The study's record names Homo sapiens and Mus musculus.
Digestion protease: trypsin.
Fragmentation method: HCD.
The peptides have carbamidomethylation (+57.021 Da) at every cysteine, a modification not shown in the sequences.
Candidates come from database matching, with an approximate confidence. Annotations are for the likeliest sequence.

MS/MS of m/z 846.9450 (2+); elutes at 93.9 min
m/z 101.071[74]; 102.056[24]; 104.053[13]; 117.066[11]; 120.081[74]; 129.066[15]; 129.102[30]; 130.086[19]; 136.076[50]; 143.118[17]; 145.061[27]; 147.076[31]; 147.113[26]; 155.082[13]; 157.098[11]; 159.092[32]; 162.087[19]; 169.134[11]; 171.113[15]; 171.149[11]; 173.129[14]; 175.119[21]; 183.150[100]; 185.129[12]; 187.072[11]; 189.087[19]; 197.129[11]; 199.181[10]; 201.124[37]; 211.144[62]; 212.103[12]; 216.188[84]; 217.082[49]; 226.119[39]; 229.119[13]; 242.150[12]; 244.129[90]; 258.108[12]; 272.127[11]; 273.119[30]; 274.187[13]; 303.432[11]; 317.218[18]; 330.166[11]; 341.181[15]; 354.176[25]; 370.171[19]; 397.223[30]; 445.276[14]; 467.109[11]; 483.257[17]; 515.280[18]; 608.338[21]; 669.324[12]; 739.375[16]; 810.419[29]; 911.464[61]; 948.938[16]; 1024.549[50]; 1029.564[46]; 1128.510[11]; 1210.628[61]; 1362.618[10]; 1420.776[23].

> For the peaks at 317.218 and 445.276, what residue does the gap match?
The gap comes to 128.058. The residue that fits is glutamine (Q), residue mass 128.059.

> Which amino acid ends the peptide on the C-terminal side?
K, lysine.

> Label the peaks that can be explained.
y1+ 147.113 | y3+ 317.218 | y4+ 445.276 | y5+ 608.338 | y6+ 739.375 | y7+ 810.419 | y8+ 911.464 | y9+ 1024.549 | y10+ 1210.628 | y12+ 1420.776 | b2+ 145.061 | b3+ 273.119 | b4+ 370.171 | b5+ 483.257 | y1-H2O+ 129.102 | y1-NH3+ 130.086 | a2+ 117.066 | int PIW 397.223 | immonium Q 101.071 | immonium M 104.053 | immonium Y 136.076 | immonium W 159.092

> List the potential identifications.
1. SGQPIWLTAMYQGLK	99%

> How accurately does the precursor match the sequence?
The deviation from the calculated m/z of 846.9425 is +2.9 ppm.